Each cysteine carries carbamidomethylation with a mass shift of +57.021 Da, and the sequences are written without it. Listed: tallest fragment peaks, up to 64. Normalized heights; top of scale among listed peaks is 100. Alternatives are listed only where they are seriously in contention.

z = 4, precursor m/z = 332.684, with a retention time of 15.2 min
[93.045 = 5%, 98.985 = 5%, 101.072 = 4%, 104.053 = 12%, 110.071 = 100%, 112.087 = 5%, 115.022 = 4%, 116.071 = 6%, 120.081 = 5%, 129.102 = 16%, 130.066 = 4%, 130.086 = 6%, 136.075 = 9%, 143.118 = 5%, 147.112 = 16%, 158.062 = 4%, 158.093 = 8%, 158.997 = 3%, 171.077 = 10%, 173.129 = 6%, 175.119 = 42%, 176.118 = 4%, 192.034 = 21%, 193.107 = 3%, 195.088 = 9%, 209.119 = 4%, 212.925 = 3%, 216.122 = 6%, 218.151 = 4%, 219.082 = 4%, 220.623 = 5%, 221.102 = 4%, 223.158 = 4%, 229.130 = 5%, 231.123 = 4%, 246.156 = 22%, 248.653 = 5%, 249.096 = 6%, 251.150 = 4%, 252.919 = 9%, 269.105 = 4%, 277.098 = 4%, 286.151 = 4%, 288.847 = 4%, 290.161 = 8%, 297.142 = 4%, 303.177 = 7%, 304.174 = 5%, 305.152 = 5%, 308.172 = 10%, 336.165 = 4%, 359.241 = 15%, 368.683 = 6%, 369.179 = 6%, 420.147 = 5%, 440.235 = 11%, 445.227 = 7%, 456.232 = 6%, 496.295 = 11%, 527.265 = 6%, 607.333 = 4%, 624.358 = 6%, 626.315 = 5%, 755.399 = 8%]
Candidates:
* KHGIHMQHIAR (confident, 99%)
Modified residues: none
Chemical formula: C57H94N22O13S
Theoretical neutral mass: 1326.7091 Da
Matched intensity: 49%
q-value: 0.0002
Protein match: Low molecular weight phosphotyrosine protein phosphatase (Acp1, Q9D358)
Protein positions: 66-76
Species: Mus musculus
Observed mass: 1326.707 Da
Order not shown by the fragments: K1-H5
Peaks accounted for:
* 101.07 = Q immonium
* 104.05 = M immonium
* 110.07 = H immonium
* 112.09 = R-NH3 immonium
* 158.09 = y1-NH3
* 175.12 = y1
* 195.09 = internal-HG
* 229.13 = y2-NH3
* 246.16 = y2
* 248.65 = y4^2+
* 251.15 = internal-IH
* 269.11 = internal-HM
* 308.17 = internal-HGI
* 359.24 = y3
* 496.30 = y4
* 607.33 = y5-NH3
* 624.36 = y5
* 755.40 = y6

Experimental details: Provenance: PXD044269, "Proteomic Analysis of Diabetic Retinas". Taxon: Mus musculus. Experimental condition: strain: C57BL/6J; material: retina; extract: global proteome (no glycan enrichment). Digestion was done with trypsin. Fragment spectra were generated by HCD and measured on LTQ Orbitrap Velos.